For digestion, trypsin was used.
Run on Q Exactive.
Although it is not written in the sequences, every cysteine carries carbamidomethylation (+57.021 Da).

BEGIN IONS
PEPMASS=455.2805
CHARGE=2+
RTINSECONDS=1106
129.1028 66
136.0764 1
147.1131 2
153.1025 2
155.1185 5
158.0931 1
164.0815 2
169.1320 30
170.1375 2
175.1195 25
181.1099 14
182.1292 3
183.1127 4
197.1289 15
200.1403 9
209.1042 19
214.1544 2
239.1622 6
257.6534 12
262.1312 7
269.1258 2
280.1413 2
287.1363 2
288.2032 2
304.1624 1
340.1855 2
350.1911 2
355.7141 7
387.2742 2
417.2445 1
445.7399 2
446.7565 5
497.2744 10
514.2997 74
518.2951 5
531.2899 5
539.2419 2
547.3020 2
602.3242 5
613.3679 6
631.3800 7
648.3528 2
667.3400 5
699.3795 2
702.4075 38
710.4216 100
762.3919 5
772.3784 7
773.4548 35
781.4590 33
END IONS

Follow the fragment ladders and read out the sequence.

Precursor m/z = 455.2805, charge = 2+, neutral mass = 908.546 Da.

In the y series, reading runs from the C-terminus and begins at water plus a proton (19.018):
y1 175.1195: +156.1017 = R
y2 304.1624: +129.0429 = E
y3 417.2445: +113.0821 = L/I
y4 514.2997: +97.0552 = P
y5 613.3679: +99.0682 = V
y6 710.4216: +97.0537 = P
y7 781.4590: +71.0374 = A
How far from the last y ion to MH+? 128.09 = K

Peptide match KAPVPIER; calc. mass 908.544 Da. The ladders do not distinguish L from I.

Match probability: 0.99
Fragment matches: {"175.12": "y1", "304.16": "y2", "417.24": "y3", "514.30": "y4", "257.65": "y4(2+)", "613.37": "y5", "710.42": "y6", "355.71": "y6(2+)", "781.46": "y7", "200.14": "b2", "158.09": "y1-NH3", "287.14": "y2-NH3", "497.27": "y4-NH3", "182.13": "b2-H2O", "183.11": "b2-NH3", "169.13": "int. PV-CO", "197.13": "int. PV", "340.19": "int. PIE", "170.14": "int. PV-CO M+1"}
Probable co-eluting peptide: HAAILTER (2+, m/z 455.76): b2 209.10, b3 280.14, y4 518.30, y5 631.38, y7 773.45